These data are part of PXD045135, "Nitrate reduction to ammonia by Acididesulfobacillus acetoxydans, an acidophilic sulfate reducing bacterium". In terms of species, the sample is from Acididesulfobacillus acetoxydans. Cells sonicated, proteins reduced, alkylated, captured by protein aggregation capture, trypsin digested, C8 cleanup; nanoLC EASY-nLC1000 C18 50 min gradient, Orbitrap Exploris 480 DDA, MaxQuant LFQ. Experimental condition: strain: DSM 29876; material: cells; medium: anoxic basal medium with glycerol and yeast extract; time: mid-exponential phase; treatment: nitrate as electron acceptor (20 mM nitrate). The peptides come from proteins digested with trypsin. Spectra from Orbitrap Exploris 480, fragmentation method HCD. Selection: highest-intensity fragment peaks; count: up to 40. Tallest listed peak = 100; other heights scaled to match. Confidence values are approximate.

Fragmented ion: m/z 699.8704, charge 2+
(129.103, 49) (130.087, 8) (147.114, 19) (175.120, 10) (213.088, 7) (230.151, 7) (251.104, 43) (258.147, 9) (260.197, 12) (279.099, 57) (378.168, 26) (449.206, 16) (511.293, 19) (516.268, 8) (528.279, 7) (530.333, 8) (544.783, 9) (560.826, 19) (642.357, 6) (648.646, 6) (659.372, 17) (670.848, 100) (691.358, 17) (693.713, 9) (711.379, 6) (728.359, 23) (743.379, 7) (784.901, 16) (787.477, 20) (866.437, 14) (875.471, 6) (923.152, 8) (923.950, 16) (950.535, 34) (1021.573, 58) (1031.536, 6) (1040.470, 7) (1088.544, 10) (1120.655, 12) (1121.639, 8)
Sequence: DYVAYKENGVLK (prob. 99%)
Mods: none
Theoretical neutral mass: 1397.7191 Da
Precursor mass error: +5.1 ppm
Cleavages seen: 10 of 11
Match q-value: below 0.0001
Protein: Quinonprotein alcohol dehydrogenase-like superfamily (DEACI_2537, A0A8S0XXM2)
Location: 66-77
Neutral mass: 1397.726 Da
Peak annotations: y1 147.114, y2 260.197, y5 530.333, y6 659.372, y7 787.477, y8 950.535, y9 1021.573, y9^2 511.293, y10^2 560.826, y11^2 642.357, b2 279.099, b3 378.168, b4 449.206, b9 1040.470, y1-H2O 129.103, y1-NH3 130.087, a2 251.104, precursor-NH3^2 691.358, KE-CO internal 230.151, KE internal 258.147